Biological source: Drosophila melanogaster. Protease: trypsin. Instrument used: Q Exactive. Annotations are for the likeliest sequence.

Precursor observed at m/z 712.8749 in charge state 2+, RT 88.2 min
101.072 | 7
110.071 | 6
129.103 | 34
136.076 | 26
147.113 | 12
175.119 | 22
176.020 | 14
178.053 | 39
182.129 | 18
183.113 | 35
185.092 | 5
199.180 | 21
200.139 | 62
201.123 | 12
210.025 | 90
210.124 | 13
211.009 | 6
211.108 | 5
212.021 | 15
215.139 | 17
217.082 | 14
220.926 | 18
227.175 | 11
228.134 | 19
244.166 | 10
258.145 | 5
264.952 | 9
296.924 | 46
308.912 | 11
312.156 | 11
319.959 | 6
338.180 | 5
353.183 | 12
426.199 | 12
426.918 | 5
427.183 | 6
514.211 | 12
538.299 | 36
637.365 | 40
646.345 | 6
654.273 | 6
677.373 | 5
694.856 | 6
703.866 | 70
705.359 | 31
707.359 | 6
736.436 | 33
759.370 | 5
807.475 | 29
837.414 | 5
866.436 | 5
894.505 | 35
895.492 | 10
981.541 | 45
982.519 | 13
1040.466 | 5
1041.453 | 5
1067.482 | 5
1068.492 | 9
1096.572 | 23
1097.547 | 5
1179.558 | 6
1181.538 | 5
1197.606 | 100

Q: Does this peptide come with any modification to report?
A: Nope.

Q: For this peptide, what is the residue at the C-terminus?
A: Residue: arginine (R).

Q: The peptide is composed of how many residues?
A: Length: 13 residues.

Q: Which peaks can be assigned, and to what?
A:
- a1, 101.07
- immonium Y, 136.08
- y1, 175.12
- int(VT-H2O), 183.11
- a2, 200.14
- int(VT), 201.12
- b2-H2O, 210.12
- b2-NH3, 211.11
- int(TD), 217.08
- b2, 228.13
- int(SAV), 258.15
- b3-NH3, 312.16
- y2, 338.18
- b4-H2O, 426.20
- b4-NH3, 427.18
- b5-NH3, 514.21
- y4, 538.30
- y5, 637.37
- prec-H2O^2, 703.87
- y6, 736.44
- y7, 807.48
- y8, 894.51
- y9, 981.54
- y10, 1096.57
- y11, 1197.61

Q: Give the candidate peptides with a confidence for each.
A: QVTDSSAVVSIYR - firm, 99%

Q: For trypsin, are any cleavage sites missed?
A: Missed sites: 0.

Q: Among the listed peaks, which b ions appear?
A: b2.

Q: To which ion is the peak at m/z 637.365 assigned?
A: The peak at m/z 637.365 is assigned to y5, which represents the last 5 residues (VSIYR), charge 1+.